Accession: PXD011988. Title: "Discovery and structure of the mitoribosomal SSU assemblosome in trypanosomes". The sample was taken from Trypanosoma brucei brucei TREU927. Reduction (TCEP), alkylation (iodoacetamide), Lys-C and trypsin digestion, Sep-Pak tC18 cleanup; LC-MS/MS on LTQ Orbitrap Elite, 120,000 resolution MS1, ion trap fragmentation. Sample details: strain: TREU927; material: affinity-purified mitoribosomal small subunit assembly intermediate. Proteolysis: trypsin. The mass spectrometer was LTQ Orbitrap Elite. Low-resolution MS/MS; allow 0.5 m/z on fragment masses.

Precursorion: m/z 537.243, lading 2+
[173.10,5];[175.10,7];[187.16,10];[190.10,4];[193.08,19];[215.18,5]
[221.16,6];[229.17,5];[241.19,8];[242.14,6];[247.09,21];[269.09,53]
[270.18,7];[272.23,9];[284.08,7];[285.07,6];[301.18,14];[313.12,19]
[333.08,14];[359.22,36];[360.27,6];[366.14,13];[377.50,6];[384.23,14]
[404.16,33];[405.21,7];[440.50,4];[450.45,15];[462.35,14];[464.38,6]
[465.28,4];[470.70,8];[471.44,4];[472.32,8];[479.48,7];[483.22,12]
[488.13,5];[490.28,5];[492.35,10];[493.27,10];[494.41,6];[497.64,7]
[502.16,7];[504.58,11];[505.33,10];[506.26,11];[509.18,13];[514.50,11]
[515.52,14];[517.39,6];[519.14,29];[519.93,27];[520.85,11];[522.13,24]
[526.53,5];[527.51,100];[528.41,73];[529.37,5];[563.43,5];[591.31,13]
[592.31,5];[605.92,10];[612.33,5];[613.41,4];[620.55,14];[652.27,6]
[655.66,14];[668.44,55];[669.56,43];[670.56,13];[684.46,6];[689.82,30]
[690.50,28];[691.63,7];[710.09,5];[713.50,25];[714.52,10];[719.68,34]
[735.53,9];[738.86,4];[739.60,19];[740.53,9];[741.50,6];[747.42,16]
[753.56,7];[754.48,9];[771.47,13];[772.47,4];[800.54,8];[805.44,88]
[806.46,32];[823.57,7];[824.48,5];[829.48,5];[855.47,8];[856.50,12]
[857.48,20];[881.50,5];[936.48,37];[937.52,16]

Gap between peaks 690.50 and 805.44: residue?
Gap: 114.94 | Match: aspartate (D) | Residue mass: 115.03

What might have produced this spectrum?
HMDVETWR (prob. 99%)

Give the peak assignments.
175.10 y_1 | 241.19 a_2 | 269.09 b_2 | 366.14 b_3-H2O | 384.23 b_3 | 462.35 y_3 | 483.22 b_4 | 591.31 y_4 | 592.31 y_4 M+1 | 612.33 b_5 | 690.50 y_5 | 691.63 y_5 M+1 | 713.50 b_6 | 714.52 b_6 M+1 | 805.44 y_6 | 806.46 y_6 M+1 | 881.50 b_7-H2O | 936.48 y_7 | 937.52 y_7 M+1

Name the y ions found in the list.
y1, y3, y4, y5, y6 and y7.

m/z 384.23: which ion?
You are looking at b_3 at m/z 384.23, which corresponds to the first 3 residues (HMD), charge 1+.

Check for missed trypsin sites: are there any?
No.